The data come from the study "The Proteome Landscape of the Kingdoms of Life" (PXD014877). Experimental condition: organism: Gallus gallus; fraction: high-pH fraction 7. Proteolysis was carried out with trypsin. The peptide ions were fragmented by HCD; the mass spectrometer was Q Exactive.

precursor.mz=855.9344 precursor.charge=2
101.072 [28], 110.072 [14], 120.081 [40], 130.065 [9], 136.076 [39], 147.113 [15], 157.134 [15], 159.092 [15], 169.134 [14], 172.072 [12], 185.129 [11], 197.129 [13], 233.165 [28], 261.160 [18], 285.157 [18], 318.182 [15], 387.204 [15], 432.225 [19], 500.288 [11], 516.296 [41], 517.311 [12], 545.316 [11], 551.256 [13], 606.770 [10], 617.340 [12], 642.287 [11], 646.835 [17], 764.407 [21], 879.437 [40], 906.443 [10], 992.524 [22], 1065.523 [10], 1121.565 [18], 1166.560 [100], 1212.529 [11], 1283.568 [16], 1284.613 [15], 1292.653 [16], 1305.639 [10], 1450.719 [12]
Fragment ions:
147.11 → y1
906.44 → y8
1166.56 → y10
1450.72 → y13
261.16 → b2
318.18 → b3
432.23 → b4
387.20 → y7-H2O++
233.17 → a2
172.07 → int(GN)
285.16 → int(LGN)
120.08 → immonium F
136.08 → immonium Y
Call: FLGNLPYDVTEDSIK
Chance of being right: 85%
Modified residues: none | Elemental formula: C78H119N17O26 | Error: +1.8 ppm | Cleavages seen: 6 of 14 | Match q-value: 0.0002 | Neutral mass: 1709.854 Da | Peptide ends: one end was not made by the enzyme